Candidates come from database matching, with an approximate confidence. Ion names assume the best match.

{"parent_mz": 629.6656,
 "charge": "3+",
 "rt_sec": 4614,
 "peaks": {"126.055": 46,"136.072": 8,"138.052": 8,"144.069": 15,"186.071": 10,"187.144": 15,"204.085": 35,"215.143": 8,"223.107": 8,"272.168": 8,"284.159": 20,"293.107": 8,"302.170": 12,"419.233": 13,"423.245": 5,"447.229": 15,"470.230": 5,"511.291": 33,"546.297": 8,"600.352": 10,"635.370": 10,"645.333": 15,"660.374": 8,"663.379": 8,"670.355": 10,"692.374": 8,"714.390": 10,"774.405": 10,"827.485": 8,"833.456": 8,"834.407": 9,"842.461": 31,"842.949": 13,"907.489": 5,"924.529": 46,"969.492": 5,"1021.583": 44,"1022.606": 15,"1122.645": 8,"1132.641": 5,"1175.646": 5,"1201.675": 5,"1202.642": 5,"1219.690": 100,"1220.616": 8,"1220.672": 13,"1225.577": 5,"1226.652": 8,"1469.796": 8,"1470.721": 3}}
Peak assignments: 272.168 (y(2)+ +PR), 600.352 (y(5)+ +LQS), 714.390 (y(6)+ +N), 827.485 (y(7)+ +L), 924.529 (y(8)+ +P), 1021.583 (y(9)+ +P), 511.291 (y(9)++), 1122.645 (y(10)+ +T), 1219.690 (y(11)+ +P), 1469.796 (y(13)+ +SY), 215.143 (b(2)+ +TL), 302.170 (b(3)+ +S), 470.230 (y(4)-NH3+), 907.489 (y(8)-NH3+), 1201.675 (y(11)-H2O+), 1202.642 (y(11)-NH3+), 284.159 (b(3)-H2O+), 447.229 (b(4)-H2O+), 645.333 (b(6)-H2O+), 187.144 (a(2)+), 204.085 (oxonium HexNAc), 842.461 (Y0++)
Leading candidate: TLSYPTPPLNLQSPR plus O-linked sugar of composition HexNAc1 (+203.079 Da), site not determined
Confidence: highly likely, 90%
Other possibilities: none found
Measured neutral mass: 1885.975 Da

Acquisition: The sample comes from Arabidopsis thaliana. Experimental condition: material: seedlings, GFP immunoprecipitate; extract: anti-GFP co-immunoprecipitation. Digestion protease: trypsin. Spectrometer: TripleTOF 5600.